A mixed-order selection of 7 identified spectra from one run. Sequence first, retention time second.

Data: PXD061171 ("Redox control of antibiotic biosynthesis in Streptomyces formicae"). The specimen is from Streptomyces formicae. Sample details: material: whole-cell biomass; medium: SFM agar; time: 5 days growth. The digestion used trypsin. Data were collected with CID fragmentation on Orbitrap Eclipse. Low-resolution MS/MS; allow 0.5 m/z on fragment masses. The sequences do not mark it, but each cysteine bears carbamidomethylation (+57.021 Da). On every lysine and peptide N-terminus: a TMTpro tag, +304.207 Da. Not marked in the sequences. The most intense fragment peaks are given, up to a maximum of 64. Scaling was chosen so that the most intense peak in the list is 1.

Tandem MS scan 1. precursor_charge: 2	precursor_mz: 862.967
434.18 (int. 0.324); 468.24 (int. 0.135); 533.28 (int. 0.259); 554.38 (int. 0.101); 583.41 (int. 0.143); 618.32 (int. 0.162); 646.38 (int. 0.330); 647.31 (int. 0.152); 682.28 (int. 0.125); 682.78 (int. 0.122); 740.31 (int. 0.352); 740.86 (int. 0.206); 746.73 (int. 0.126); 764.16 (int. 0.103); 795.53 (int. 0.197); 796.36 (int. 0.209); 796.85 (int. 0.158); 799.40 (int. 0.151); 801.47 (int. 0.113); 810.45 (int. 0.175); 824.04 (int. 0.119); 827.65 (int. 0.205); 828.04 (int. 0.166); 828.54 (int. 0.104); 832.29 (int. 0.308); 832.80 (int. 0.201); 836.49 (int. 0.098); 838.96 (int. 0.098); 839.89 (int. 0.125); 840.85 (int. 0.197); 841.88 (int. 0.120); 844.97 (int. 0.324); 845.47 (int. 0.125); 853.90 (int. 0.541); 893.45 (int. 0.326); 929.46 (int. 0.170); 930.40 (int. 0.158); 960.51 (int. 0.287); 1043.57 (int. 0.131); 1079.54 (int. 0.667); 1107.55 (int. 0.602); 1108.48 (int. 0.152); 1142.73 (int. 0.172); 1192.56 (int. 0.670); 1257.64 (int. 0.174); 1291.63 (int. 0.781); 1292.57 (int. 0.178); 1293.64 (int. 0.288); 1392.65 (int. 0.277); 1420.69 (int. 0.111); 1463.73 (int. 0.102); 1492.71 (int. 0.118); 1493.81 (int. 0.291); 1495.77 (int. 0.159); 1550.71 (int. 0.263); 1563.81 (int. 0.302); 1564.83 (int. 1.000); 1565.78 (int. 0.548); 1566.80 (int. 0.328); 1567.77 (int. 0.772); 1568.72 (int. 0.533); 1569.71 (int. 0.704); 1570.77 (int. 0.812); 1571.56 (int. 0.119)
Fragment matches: 618.32 is y5; 893.45 is y7 +QF; 1079.54 is y9 +GE; 1192.56 is y10 +L; 1291.63 is y11 +V; 434.18 is b1 +E; 533.28 is b2 +V; 646.38 is b3 +L; 832.29 is b5 +GE; 960.51 is b6 +Q; 1107.55 is b7 +F; 1293.64 is b8 +W; 1392.65 is b9 +V; 1463.73 is b10 +A; 1550.71 is b11 +S; 853.90 is p-H2O²⁺; 647.31 is b3+i; 1108.48 is b7+i; 1292.57 is y11+i
Hits:
1) EVLGEQFWVASR | 99%
Recorded at 84.6 min

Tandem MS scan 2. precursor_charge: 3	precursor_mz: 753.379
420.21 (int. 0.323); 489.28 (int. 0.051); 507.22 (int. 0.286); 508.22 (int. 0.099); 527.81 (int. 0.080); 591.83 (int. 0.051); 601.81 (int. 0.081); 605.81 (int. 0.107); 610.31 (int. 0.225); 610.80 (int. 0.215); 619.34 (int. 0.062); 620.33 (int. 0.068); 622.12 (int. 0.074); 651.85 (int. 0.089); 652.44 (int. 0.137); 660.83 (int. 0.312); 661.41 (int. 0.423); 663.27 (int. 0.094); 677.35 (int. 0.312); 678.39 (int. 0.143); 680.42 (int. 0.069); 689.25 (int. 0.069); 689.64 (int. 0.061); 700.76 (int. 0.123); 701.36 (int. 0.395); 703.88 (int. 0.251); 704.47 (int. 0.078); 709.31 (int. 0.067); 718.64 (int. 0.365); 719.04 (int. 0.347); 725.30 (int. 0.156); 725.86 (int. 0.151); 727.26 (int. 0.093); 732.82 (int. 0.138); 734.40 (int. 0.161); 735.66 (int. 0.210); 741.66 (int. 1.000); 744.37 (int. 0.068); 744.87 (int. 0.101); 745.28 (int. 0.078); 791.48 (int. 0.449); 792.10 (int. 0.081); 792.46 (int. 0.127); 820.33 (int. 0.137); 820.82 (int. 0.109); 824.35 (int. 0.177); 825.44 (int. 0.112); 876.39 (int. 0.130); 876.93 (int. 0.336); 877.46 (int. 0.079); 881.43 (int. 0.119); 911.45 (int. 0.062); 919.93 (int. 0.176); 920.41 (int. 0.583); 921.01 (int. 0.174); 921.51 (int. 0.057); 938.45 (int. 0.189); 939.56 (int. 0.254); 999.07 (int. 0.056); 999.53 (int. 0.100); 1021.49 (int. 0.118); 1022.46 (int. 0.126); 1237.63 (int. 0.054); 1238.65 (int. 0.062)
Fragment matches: 420.21 is y4; 620.33 is y6 +LS; 734.40 is y8 +GG; 920.41 is y10 +EG; 1021.49 is y11 +T; 660.83 is y14²⁺ +PTT; 689.25 is y15²⁺ +G; 824.35 is b5; 881.43 is b6 +G; 938.45 is b7 +G; 1237.63 is b10 +PTT; 619.34 is b10²⁺; 820.33 is b15²⁺; 919.93 is b17²⁺ +LS; 999.07 is b19²⁺ +GT; 651.85 is y14-H2O²⁺; 680.42 is y15-H2O²⁺; 610.31 is b10-H2O²⁺; 725.30 is b12-H2O²⁺; 939.56 is b18-H2O²⁺; 507.22 is y5 or b2; 677.35 is y7 or b4; 876.39 is y19²⁺ or b16²⁺; 825.44 is b5+i
Hits:
1) SDAVFGGPTTTEGGGLSGTSR | 99%
Recorded at 61.9 min

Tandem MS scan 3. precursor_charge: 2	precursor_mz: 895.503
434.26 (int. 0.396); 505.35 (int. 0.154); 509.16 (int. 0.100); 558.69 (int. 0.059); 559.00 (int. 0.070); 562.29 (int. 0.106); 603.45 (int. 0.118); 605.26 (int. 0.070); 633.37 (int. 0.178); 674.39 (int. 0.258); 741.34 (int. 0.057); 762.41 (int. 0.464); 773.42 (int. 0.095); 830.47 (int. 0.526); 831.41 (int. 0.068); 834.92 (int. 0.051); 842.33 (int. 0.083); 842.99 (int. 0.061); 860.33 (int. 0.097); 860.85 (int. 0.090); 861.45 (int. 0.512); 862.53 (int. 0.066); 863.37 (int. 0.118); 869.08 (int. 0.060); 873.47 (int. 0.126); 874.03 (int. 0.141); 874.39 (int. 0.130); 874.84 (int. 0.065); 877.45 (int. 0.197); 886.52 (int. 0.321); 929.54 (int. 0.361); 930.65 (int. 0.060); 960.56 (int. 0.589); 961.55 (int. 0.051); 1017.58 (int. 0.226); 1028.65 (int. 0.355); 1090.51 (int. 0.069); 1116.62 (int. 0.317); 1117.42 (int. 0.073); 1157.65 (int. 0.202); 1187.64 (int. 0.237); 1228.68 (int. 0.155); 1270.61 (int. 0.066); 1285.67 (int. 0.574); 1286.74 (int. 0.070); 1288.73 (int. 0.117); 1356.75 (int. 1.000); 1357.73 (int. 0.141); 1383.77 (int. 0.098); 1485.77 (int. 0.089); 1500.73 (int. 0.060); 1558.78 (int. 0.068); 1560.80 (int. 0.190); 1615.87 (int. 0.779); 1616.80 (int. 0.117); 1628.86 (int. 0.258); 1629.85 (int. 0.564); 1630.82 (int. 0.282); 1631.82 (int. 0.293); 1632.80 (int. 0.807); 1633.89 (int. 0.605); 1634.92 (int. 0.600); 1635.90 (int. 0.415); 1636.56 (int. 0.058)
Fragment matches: 603.45 is y5; 674.39 is y6 +A; 773.42 is y7 +V; 830.47 is y8 +G; 929.54 is y9 +V; 1028.65 is y10 +V; 1157.65 is y11 +E; 1228.68 is y12 +A; 1285.67 is y13 +G; 1356.75 is y14 +A; 434.26 is b1 +E; 505.35 is b2 +A; 562.29 is b3 +G; 633.37 is b4 +A; 762.41 is b5 +E; 861.45 is b6 +V; 960.56 is b7 +V; 1017.58 is b8 +G; 1116.62 is b9 +V; 1187.64 is b10 +A; 1288.73 is b11 +T; 1500.73 is b13 +IV; 1615.87 is b14 +D; 1270.61 is b11-H2O; 1383.77 is b12-H2O; 605.26 is a4; 886.52 is p-H2O²⁺; 831.41 is y8+i; 862.53 is b6+i; 930.65 is y9+i; 961.55 is b7+i; 1286.74 is y13+i; 1357.73 is y14+i; 1616.80 is b14+i
Hits:
1) EAGAEVVGVATIVDR | 99%
Recorded at 76.1 min

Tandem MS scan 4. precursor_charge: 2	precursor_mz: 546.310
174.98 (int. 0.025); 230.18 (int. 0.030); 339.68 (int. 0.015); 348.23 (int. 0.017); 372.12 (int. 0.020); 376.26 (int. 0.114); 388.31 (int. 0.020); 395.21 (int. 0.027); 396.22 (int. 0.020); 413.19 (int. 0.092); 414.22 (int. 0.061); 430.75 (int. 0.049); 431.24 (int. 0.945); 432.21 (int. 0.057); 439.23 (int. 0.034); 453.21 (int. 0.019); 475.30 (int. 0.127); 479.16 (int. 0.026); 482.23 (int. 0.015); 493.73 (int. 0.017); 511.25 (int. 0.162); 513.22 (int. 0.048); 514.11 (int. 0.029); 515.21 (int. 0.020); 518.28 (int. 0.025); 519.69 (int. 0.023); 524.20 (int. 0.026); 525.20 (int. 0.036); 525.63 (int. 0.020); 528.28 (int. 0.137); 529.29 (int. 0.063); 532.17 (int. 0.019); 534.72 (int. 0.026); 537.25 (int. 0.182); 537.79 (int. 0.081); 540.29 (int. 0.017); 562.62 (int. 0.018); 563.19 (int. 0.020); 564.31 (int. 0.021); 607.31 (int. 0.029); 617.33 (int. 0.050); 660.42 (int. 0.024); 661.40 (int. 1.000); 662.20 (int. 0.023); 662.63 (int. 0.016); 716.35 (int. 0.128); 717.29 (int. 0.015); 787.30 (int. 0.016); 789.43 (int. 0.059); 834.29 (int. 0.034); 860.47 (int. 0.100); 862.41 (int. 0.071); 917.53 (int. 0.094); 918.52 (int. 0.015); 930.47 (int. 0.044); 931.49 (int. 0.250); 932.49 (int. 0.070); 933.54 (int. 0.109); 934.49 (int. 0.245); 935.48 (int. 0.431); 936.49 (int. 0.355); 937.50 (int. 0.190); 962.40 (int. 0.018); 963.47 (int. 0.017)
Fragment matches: 174.98 is y1 +R; 431.24 is y4 +QAG; 617.33 is y6 +AD; 716.35 is y7 +V; 376.26 is b1 +A; 475.30 is b2 +V; 661.40 is b4 +AD; 789.43 is b5 +Q; 860.47 is b6 +A; 917.53 is b7 +G; 413.19 is y4-H2O; 518.28 is a3; 528.28 is y5-H2O or b3-H2O; 537.25 is p-H2O²⁺; 432.21 is y4+i; 662.20 is b4+i; 717.29 is y7+i; 918.52 is b7+i
Hits:
1) AVADQAGR | 99%
Recorded at 31.6 min

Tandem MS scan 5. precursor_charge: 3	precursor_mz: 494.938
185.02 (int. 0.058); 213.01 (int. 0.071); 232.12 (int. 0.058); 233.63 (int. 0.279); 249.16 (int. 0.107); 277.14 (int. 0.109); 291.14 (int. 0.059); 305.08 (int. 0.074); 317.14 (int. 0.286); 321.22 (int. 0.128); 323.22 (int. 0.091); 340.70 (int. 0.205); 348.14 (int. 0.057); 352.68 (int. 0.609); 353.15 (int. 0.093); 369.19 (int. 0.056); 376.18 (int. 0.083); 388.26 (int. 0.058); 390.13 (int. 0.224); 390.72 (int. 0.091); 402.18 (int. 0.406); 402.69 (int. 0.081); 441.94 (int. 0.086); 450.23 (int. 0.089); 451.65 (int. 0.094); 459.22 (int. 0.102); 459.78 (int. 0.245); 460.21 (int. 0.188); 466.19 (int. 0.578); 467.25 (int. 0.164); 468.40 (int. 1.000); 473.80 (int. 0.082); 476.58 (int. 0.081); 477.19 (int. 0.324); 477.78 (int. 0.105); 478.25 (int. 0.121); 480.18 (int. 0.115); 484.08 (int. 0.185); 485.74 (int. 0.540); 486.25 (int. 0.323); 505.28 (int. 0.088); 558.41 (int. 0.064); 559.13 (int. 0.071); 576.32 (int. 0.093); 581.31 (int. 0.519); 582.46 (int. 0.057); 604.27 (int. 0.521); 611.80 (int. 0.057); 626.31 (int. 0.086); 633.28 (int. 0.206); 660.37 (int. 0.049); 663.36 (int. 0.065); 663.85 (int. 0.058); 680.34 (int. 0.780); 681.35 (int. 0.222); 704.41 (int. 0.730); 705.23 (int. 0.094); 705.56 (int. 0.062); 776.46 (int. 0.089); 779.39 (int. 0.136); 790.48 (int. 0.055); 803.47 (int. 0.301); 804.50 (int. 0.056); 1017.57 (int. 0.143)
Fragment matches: 232.12 is y2 +GR; 369.19 is y3 +H; 185.02 is y3²⁺; 466.19 is y4 +P; 233.63 is y4²⁺; 581.31 is y5 +D; 291.14 is y5²⁺; 680.34 is y6 +V; 340.70 is y6²⁺; 779.39 is y7 +V; 390.13 is y7²⁺; 376.18 is b1 +A; 505.28 is b2 +E; 633.28 is b3 +Q; 704.41 is b4 +A; 352.68 is b4²⁺; 803.47 is b5 +V; 402.18 is b5²⁺; 451.65 is b6²⁺ +V; 1017.57 is b7 +D; 626.31 is b9²⁺ +PH; 663.36 is y6-NH3; 477.19 is a2; 467.25 is y4+i; 582.46 is y5+i; 681.35 is y6+i; 705.23 is b4+i; 804.50 is b5+i
Hits:
1) AEQAVVDPHGR | 99%
Recorded at 38.8 min

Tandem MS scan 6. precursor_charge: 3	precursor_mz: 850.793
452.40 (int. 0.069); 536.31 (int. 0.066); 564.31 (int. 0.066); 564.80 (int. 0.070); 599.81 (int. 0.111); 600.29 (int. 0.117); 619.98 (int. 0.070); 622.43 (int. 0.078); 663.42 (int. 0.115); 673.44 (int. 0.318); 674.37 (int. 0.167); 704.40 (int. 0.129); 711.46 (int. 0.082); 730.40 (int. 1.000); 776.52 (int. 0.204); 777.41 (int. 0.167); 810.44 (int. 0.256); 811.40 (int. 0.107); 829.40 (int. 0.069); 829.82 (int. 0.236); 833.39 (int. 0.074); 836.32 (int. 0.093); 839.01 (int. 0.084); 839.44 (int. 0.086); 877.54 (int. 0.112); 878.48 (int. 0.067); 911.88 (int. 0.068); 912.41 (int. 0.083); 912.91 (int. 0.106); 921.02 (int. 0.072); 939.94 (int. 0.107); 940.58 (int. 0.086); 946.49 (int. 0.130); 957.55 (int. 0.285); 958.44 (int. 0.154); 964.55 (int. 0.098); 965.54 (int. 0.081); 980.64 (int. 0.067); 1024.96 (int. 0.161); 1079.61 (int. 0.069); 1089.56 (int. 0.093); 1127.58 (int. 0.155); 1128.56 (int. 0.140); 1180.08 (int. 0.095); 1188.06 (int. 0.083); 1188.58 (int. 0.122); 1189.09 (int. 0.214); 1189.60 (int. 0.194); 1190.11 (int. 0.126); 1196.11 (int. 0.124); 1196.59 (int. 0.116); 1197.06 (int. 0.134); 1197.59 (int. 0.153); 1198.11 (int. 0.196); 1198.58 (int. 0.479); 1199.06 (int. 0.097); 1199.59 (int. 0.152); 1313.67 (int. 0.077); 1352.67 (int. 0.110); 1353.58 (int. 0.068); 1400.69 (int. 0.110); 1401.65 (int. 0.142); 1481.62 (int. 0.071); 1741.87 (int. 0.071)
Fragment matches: 673.44 is y6; 810.44 is y7 +H; 957.55 is y8 +F; 536.31 is y9²⁺ +L; 1127.58 is y10 +G; 564.80 is y10²⁺; 1198.58 is y11 +A; 600.29 is y11²⁺; 1313.67 is y12 +D; 1400.69 is y13 +S; 730.40 is y20³⁺; 663.42 is b4; 776.52 is b5 +I; 877.54 is b6 +T; 964.55 is b7 +S; 1352.67 is b10 +WSD; 939.94 is b15²⁺; 1024.96 is b17²⁺ +GI; 1189.09 is b20²⁺ +QTV; 940.58 is y8-NH3; 946.49 is b7-H2O; 1079.61 is b18-H2O²⁺; 1180.08 is b20-NH3²⁺ or b20-H2O²⁺; 674.37 is y6+i; 811.40 is y7+i; 878.48 is b6+i; 958.44 is y8+i; 1128.56 is y10+i; 1353.58 is b10+i
Hits:
1) GSLTITSWSDAGLFHGIQTVR | 99%
Recorded at 89.7 min

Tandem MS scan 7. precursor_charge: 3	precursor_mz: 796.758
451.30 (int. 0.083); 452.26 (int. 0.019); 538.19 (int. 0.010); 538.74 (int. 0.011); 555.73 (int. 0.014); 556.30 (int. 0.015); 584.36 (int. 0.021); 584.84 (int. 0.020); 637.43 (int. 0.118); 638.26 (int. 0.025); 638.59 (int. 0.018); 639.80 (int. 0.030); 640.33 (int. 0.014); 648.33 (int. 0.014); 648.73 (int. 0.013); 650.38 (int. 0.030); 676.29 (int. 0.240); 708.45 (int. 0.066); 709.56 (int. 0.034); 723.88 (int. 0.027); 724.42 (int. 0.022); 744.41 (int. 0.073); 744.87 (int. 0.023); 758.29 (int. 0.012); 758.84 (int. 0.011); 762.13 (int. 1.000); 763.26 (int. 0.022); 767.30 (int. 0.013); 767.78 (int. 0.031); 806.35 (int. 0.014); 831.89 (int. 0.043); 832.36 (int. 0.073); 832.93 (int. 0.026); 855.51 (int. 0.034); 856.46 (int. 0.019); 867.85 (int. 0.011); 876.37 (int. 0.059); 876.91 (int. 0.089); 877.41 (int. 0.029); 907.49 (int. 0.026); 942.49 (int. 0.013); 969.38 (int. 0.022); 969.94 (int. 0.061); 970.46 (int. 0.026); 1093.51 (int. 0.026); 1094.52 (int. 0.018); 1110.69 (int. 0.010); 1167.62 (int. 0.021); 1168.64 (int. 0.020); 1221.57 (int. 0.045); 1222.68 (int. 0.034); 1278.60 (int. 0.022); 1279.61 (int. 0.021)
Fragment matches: 451.30 is y1 +K; 637.43 is y2 +W; 708.45 is y3 +A; 855.51 is y4 +F; 1167.62 is y8; 584.36 is y8²⁺; 907.49 is b6; 1093.51 is b7 +W; 1221.57 is b8 +Q; 1278.60 is b9 +G; 723.88 is b11²⁺ +PA; 876.91 is b14²⁺ +SFA; 969.38 is b15²⁺ +W; 831.89 is b13-H2O²⁺; 452.26 is y1+i; 638.26 is y2+i; 709.56 is y3+i; 856.46 is y4+i; 1094.52 is b7+i; 1222.68 is b8+i; 1279.61 is b9+i
Hits:
1) SEVDATWQGPASFAWK | 99%
Recorded at 87.6 min